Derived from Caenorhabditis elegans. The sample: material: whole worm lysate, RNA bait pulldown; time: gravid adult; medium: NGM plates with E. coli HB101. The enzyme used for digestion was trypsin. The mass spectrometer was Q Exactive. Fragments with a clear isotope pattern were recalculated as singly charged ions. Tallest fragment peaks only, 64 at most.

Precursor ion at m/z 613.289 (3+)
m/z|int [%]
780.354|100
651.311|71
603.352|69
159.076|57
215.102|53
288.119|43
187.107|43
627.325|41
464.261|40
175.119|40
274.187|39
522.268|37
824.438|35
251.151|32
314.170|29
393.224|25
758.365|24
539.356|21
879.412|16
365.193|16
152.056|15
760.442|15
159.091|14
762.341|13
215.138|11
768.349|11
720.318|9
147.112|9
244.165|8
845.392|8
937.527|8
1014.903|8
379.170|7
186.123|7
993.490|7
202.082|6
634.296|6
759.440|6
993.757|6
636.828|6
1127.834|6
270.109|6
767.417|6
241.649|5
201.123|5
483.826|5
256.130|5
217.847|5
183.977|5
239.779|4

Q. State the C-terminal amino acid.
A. R, that is, arginine.

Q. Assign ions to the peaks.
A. {"175.119": "y1 +R", "393.224": "y3 +FA", "522.268": "y4 +E", "651.311": "y5 +E", "780.354": "y6 +E", "879.412": "y7 +V", "251.151": "b2 +IH", "365.193": "b3 +N", "464.261": "b4 +V", "627.325": "b5 +Y", "314.170": "b5²⁺", "758.365": "b6 +M", "845.392": "b7 +S", "762.341": "y6-H2O", "202.082": "internal SN"}

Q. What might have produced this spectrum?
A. IHNVYMSNVEEEFAR (high)

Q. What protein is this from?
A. CCR4-NOT transcription complex subunit 7 (ccf-1, Q17345), residues 23 to 37.